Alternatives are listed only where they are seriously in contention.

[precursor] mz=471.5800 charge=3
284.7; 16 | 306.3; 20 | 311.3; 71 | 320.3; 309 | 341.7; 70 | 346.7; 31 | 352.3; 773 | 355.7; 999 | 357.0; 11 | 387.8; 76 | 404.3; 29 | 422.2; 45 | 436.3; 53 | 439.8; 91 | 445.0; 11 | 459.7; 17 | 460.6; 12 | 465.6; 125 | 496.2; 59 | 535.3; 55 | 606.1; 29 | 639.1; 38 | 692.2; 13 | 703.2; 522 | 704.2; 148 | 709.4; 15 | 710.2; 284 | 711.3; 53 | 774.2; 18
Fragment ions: 535.3 = y4 | 606.1 = y5 +A | 703.2 = y6 +P | 352.3 = y6++ | 387.8 = y7++ +A | 639.1 = b5 | 320.3 = b5++ | 710.2 = b6 +A | 355.7 = b6++ | 404.3 = b7++ +P | 439.8 = b8++ +A | 496.2 = b9++ +L | 346.7 = b6-H2O++ | 465.6 = p-H2O+++ | 704.2 = y6 iso1 | 711.3 = b6 iso1
Peptide call: [TMT6plex]-HGGSAAPALC[Carbamidomethyl]SR 0.99
Formula: C55[13C]4H98N19[15N]O18S | Precursor error: -0.8 ppm | Matched intensity: 91% | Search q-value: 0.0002 | Source protein: EH domain-binding protein 1 (Ehbp1, Q69ZW3) | Precursor neutral mass: 1411.718 Da | Residues the ladder does not order: H1-A5, C10-R12

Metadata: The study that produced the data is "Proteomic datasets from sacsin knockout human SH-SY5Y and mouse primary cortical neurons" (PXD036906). The sample comes from Mus musculus. The protease here was trypsin. The method of fragmentation was CID. Fragment tolerance: 0.5 m/z.